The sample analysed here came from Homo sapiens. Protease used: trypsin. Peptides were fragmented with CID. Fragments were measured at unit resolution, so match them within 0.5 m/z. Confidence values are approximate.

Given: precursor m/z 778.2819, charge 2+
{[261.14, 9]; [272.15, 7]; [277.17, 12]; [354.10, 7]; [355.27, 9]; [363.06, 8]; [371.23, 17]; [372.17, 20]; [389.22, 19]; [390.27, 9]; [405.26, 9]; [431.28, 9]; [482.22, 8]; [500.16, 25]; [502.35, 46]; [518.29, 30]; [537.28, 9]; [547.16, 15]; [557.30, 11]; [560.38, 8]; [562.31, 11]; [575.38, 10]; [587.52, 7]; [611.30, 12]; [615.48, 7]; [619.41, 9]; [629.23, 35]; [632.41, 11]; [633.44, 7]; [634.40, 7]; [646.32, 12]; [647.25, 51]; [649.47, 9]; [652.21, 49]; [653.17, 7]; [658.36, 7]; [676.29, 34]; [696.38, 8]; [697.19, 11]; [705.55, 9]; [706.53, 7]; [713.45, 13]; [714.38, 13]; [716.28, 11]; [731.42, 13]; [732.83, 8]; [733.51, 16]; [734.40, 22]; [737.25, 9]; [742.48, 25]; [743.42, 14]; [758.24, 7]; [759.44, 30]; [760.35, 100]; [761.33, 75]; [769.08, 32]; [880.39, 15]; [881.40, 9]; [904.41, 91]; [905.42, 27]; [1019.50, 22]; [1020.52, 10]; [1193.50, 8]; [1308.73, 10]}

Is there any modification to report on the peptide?
Yes; carbamidomethylation on C2 and propionamide on C4.

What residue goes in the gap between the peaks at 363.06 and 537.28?
The gap amounts to 174.22; the matching residue is cysteine (C) with propionamide at residue mass 174.05.

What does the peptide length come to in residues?
It has 14 residues.

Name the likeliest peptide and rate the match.
SC[+57.0215]DC[+71.0371]DPMGSQDGGR
Reliability: good
Other contenders: none

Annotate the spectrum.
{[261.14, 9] ?; [272.15, 7] y3-NH3; [277.17, 12] ?; [354.10, 7] ?; [355.27, 9] ?; [363.06, 8] b3; [371.23, 17] ?; [372.17, 20] ?; [389.22, 19] ?; [390.27, 9] ?; [405.26, 9] ?; [431.28, 9] ?; [482.22, 8] ?; [500.16, 25] ?; [502.35, 46] ?; [518.29, 30] ?; [537.28, 9] b4; [547.16, 15] ?; [557.30, 11] ?; [560.38, 8] ?; [562.31, 11] ?; [575.38, 10] ?; [587.52, 7] ?; [611.30, 12] ?; [615.48, 7] ?; [619.41, 9] y6; [629.23, 35] ?; [632.41, 11] ?; [633.44, 7] ?; [634.40, 7] ?; [646.32, 12] ?; [647.25, 51] ?; [649.47, 9] ?; [652.21, 49] b5; [653.17, 7] b5 13C; [658.36, 7] y7-H2O; [676.29, 34] y7; [696.38, 8] ?; [697.19, 11] ?; [705.55, 9] ?; [706.53, 7] ?; [713.45, 13] ?; [714.38, 13] ?; [716.28, 11] ?; [731.42, 13] ?; [732.83, 8] ?; [733.51, 16] ?; [734.40, 22] ?; [737.25, 9] ?; [742.48, 25] ?; [743.42, 14] ?; [758.24, 7] ?; [759.44, 30] ?; [760.35, 100] ?; [761.33, 75] ?; [769.08, 32] prec-H2O++; [880.39, 15] b7; [881.40, 9] b7 13C; [904.41, 91] y9; [905.42, 27] y9 13C; [1019.50, 22] y10; [1020.52, 10] y10 13C; [1193.50, 8] y11; [1308.73, 10] ?}

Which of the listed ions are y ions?
y6, y7, y9, y10 and y11.

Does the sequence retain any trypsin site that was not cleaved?
Missed sites: 0.

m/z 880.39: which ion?
Ion: b7. m/z: 880.39. Corresponds to the first 7 residues (SCDCDPM), charge 1+.